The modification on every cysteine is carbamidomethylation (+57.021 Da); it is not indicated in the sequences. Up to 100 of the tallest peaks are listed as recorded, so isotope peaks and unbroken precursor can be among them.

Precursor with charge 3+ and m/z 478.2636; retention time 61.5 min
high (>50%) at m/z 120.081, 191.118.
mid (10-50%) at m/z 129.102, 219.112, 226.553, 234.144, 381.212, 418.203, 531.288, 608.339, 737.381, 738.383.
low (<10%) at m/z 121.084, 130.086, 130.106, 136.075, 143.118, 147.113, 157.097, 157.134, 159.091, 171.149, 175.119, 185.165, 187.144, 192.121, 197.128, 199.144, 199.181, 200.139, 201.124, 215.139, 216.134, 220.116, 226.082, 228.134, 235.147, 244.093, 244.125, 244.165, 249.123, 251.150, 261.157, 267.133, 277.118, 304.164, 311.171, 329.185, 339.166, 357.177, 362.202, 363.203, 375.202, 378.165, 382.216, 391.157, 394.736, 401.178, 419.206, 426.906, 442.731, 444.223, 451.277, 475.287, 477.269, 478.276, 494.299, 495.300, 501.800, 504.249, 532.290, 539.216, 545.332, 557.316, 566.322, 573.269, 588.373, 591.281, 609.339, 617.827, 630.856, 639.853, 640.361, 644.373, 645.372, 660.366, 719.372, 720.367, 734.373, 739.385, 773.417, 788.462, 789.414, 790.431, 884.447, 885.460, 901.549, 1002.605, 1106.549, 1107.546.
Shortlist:
1. VVKGFEELLNER [high, 99%]
Mods: none
Calculated mass: 1431.7722 Da
Precursor mass error: -2.2 ppm
Matched intensity: 31%
Bond coverage: 8 of 11
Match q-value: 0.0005
From protein: UDP-N-acetylglucosamine 2-epimerase (non-hydrolyzing) (Ferpe_0737, H9UBG4)
Position in protein: 73-84
Measured neutral mass: 1431.769 Da
Order taken from the database: G4-E6
Labelled peaks:
175.119: y1
304.164: y2
418.203: y3
531.288: y4
644.373: y5
773.417: y6
1106.549: y9
617.827: y10 2+
199.144: b2
660.366: b6
789.414: b7
401.178: y3-NH3
884.447: y7-H2O
442.731: y7-H2O 2+
171.149: a2
339.166: internal-LNE-H2O
357.177: internal-LNE
120.081: imm(F)
121.084: imm(F) iso1
419.206: y3 iso1
532.290: y4 iso1
645.372: y5 iso1
1107.546: y9 iso1
Probably mixed in: AFENIFSK (2+), giving y1 147.113, b2 219.112, y2 234.144, y3 381.212, y4 494.299, y5 608.339, y6 737.381

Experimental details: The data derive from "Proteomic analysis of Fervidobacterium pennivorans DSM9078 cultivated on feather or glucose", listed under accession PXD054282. Sample species: Fervidobacterium pennivorans DSM 9078. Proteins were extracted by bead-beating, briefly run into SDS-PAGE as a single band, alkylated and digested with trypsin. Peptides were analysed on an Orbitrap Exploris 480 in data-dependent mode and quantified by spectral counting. Conditions of this sample: strain: DSM 9078; genome: CP003260. Digestion was done with trypsin. The instrument used was Orbitrap Exploris 480.